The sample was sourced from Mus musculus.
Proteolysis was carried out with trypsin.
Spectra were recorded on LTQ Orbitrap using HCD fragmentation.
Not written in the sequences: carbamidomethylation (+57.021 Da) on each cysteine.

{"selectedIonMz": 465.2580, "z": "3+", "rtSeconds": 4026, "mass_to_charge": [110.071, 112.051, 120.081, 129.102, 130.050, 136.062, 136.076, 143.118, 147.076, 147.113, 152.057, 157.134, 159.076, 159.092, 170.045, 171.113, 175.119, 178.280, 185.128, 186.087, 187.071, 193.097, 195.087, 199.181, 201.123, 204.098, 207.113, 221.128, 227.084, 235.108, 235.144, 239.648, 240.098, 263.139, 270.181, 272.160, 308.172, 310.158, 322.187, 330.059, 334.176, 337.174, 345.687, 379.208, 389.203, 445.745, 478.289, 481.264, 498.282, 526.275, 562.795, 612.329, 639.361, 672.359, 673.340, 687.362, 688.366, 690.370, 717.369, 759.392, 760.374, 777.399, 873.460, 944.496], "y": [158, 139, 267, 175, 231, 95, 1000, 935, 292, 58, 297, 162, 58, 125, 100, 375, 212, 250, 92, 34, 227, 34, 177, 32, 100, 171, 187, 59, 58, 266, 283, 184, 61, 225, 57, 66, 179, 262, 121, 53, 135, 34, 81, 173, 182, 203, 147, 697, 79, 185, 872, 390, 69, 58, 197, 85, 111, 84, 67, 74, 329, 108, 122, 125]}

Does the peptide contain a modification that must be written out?
Modifications to report: none.

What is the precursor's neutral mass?
The expression (m/z − 1.00728) × 3 evaluates to 1392.752 Da.

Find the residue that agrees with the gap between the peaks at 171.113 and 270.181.
The residue mass of valine (V) is 99.068, which matches the gap of 99.068.

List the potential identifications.
GIVYAISPDRFR [almost certain, 99%]

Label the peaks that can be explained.
ion	m/z
immonium F	120.081
immonium Y	136.076
a2+	143.118
AI-CO internal	157.134
b2+	171.113
y1+	175.119
AI internal	185.128
IS internal	201.123
YA-CO internal	207.113
YA internal	235.108
VY-CO internal	235.144
y3++	239.648
VY internal	263.139
b3+	270.181
AIS internal	272.160
y2+	322.187
VYA internal	334.176
y5-NH3++	337.174
y5++	345.687
y6++	389.203
y7++	445.745
y3+	478.289
y8++	481.264
y9++	562.795
y10++	612.329
y5-H2O+	672.359
y5-NH3+	673.340
y5+	690.370
y6-H2O+	759.392
y6-NH3+	760.374
y6+	777.399
y7-NH3+	873.460
y8-NH3+	944.496

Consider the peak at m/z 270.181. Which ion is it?
Peak m/z 270.181 -> b3+: the first 3 residues (GIV), charge 1+.

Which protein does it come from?
Serine/threonine-protein kinase DCLK1 (Dclk1, Q9JLM8), residues 71 to 82.

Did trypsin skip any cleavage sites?
The count is 1, after R10.